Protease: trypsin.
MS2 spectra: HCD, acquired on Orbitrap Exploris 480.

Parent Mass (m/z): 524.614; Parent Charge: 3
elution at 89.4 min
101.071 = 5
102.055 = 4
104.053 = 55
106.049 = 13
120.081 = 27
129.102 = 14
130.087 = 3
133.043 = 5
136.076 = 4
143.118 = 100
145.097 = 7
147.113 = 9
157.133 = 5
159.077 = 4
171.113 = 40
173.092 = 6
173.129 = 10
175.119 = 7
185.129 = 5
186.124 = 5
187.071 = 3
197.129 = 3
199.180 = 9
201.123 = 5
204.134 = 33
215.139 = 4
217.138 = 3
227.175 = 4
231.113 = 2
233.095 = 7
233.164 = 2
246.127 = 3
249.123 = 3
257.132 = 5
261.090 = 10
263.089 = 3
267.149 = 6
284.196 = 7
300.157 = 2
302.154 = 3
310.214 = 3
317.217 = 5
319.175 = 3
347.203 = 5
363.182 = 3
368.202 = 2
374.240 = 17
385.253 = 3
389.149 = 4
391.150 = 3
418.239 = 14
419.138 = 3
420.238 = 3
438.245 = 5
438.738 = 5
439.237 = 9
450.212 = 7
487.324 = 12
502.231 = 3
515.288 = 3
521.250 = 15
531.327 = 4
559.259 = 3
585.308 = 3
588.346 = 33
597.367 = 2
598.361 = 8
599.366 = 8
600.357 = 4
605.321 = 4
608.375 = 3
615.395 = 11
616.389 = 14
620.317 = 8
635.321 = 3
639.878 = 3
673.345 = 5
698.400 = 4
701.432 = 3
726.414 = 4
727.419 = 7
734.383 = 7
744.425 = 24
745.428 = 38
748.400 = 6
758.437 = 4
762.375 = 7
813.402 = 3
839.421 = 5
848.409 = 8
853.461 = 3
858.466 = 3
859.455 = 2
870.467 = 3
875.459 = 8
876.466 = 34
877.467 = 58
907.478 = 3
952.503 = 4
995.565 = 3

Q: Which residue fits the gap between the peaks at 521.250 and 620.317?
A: The separation is 99.067, consistent with valine (V) at residue mass 99.068.

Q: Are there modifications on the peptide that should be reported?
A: No reportable modification.

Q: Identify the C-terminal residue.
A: The residue is arginine (R).

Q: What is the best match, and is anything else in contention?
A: TAFLKDYLVASGMR - 0.99

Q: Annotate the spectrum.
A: immonium M 104.053 | immonium F 120.081 | immonium Y 136.076 | a2 145.097 | b2 173.092 | y1 175.119 | y3 363.182 | y4 450.212 | y5 521.250 | y6 620.317 | b7 839.421
Likely interfering peptide: GLMEQLGIGK, charge 2, m/z 523.29; its peaks: y1 147.113 | b2 171.113 | y2 204.134 | b3 302.154 | y3 317.217 | y4 374.240 | y5 487.324 | y7 744.425 | y8 875.459